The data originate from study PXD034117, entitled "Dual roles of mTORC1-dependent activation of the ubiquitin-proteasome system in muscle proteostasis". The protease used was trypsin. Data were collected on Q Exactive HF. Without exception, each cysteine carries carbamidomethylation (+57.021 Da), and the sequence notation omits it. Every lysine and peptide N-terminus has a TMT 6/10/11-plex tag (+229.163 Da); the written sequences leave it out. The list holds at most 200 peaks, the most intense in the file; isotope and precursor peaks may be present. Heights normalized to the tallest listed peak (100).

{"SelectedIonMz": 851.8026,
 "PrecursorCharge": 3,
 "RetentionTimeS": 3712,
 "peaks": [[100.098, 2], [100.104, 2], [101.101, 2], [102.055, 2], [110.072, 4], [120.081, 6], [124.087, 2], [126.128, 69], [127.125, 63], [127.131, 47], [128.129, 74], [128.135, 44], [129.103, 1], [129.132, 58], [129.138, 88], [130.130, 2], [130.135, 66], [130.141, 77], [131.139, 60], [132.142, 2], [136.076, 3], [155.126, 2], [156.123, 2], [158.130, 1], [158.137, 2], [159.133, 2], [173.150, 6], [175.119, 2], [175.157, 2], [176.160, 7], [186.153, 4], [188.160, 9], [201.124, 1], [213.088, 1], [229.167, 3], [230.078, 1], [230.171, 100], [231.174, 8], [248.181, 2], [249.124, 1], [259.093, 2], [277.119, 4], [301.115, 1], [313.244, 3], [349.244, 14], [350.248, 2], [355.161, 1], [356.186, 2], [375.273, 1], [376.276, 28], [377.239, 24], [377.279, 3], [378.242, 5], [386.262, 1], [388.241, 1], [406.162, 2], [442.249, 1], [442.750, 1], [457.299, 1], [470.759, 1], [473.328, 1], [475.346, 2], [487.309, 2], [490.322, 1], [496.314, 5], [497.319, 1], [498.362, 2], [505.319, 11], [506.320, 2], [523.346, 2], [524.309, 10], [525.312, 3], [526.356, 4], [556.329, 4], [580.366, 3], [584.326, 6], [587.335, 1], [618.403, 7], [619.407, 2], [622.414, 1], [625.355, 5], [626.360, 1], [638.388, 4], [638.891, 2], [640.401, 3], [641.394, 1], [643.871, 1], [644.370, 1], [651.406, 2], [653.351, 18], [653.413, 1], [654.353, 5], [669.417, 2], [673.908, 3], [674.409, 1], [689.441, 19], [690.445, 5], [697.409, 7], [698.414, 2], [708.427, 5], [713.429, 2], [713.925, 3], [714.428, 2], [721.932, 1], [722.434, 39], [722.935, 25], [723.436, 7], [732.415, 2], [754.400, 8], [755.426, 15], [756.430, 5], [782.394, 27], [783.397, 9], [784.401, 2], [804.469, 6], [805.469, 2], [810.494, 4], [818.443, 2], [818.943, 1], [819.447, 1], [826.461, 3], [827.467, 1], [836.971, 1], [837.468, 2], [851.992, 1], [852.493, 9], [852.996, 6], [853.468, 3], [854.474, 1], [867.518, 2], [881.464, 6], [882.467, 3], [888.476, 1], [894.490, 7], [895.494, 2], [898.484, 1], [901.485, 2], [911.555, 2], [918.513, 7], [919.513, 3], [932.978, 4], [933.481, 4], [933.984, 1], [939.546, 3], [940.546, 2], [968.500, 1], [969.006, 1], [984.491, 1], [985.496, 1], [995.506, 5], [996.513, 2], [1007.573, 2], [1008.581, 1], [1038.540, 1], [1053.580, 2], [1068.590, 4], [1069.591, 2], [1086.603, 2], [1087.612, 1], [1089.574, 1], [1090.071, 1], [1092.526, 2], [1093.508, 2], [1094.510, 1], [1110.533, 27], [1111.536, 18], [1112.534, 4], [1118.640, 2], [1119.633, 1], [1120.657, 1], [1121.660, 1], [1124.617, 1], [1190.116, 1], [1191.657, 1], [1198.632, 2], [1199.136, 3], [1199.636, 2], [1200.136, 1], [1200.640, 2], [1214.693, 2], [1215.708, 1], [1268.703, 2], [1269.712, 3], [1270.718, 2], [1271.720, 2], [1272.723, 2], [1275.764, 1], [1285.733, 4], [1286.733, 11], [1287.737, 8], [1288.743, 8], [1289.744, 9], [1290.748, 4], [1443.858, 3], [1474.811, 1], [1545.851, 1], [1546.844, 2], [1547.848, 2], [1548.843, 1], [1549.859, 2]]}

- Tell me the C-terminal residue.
  Lysine [K].

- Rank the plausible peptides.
  FFEEVNDPAKNDALEK
Reliability: secure, 99%

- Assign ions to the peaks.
  102.055 [E immonium], 120.081 [F immonium], 126.128 [tag reporter], 127.125 [tag reporter], 127.131 [tag reporter], 128.129 [tag reporter], 128.135 [tag reporter], 129.132 [tag reporter], 129.138 [tag reporter], 130.130 [tag reporter], 130.135 [tag reporter], 130.141 [tag reporter], 131.139 [tag reporter], 132.142 [tag reporter iso1], 213.088 [DP internal], 230.078 [ND internal], 230.171 [tag ion], 231.174 [tag ion iso1], 249.124 [FE-CO internal], 259.093 [EE internal], 277.119 [FE internal], 301.115 [NDA internal], 349.244 [a1], 350.248 [a1 iso1], 376.276 [y1], 377.239 [b1], 377.279 [y1 iso1], 378.242 [b1 iso1], 406.162 [FEE internal], 487.309 [y2-H2O], 496.314 [a2], 497.319 [a2 iso1], 505.319 [y2], 506.320 [y2 iso1], 524.309 [b2], 525.312 [b2 iso1], 526.356 [PAK internal], 587.335 [KND internal], 618.403 [y3], 619.407 [y3 iso1], 625.355 [a3], 626.360 [a3 iso1], 638.388 [y7(2+)], 638.891 [y7(2+) iso1], 640.401 [PAKN internal], 653.351 [b3], 654.353 [b3 iso1], 673.908 [y8(2+)], 674.409 [y8(2+) iso1], 689.441 [y4], 690.445 [y4 iso1], 713.429 [y9-H2O(2+)], 713.925 [y9-NH3(2+)], 714.428 [y9-NH3(2+) iso1], 722.434 [y9(2+)], 722.935 [y9(2+) iso1], 723.436 [y9(2+) iso2], 754.400 [a4], 755.426 [PAKND internal], 756.430 [PAKND internal iso1], 782.394 [b4], 783.397 [b4 iso1], 784.401 [b4 iso2], 804.469 [y5], 805.469 [y5 iso1], 818.443 [b10(2+)], 818.943 [b10(2+) iso1], 819.447 [b10(2+) iso2], 826.461 [PAKNDA internal], 827.467 [PAKNDA internal iso1], 836.971 [y11(2+)], 853.468 [a5], 854.474 [a5 iso1], 881.464 [b5], 882.467 [b5 iso1], 901.485 [y6-NH3], 918.513 [y6], 919.513 [y6 iso1], 932.978 [b12(2+)], 933.481 [b12(2+) iso1], 933.984 [b12(2+) iso2], 968.500 [b13(2+)], 969.006 [b13(2+) iso1], 995.506 [b6], 996.513 [b6 iso1], 1092.526 [b7-H2O], 1093.508 [b7-NH3], 1094.510 [b7-NH3 iso1], 1110.533 [b7], 1111.536 [b7 iso1], 1112.534 [b7 iso2], 1275.764 [y7], 1443.858 [y9]

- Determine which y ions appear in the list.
  y1, y2, y3, y4, y5, y6, y7, y8, y9 and y11.

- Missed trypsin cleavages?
  No cut occurred after K10, so the count is 1.